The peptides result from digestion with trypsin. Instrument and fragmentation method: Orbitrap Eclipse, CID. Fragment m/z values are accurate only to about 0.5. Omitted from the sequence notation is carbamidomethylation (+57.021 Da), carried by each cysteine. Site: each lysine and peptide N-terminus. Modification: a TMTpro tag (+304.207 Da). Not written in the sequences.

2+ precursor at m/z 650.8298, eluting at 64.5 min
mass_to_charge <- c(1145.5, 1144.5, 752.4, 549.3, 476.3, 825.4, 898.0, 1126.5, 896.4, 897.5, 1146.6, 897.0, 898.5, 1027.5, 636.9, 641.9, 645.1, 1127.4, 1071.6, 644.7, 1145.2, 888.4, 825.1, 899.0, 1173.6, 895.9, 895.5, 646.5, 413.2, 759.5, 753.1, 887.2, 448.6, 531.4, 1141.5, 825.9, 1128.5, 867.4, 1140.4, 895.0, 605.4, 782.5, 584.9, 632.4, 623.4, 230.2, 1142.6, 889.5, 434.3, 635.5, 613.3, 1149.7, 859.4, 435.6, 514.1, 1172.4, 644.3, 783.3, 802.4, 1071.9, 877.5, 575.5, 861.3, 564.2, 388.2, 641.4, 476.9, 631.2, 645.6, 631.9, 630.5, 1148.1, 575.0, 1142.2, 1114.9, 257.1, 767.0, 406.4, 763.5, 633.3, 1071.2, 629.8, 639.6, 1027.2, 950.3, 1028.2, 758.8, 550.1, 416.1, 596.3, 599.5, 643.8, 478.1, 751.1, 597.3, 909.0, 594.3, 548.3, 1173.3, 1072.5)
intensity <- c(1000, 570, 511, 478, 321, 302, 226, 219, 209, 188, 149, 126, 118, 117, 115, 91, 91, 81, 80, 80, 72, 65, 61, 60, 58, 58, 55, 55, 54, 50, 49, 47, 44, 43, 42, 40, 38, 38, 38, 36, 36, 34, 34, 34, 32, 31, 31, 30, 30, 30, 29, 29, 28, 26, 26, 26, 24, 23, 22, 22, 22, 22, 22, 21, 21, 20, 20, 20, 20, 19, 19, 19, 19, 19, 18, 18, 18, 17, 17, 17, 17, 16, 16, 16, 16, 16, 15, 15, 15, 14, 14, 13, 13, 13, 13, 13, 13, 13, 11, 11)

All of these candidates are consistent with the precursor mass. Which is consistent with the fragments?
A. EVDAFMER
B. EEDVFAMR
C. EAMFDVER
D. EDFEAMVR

Chosen: D (EDFEAMVR). Matched fragment ions of the b and y series: 4 for A, 4 for B, 5 for C and 10 for D.

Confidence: secure
Identified fragments: 388.2 -> y3-NH3, 434.3 -> b1, 476.3 -> y4, 531.4 -> b2-H2O, 549.3 -> b2, 550.1 -> b2+i, 605.4 -> y5, 641.9 -> parent-H2O²⁺, 752.4 -> y6, 825.4 -> b4, 867.4 -> y7, 896.4 -> b5, 1027.5 -> b6, 1126.5 -> b7, 1127.4 -> b7+i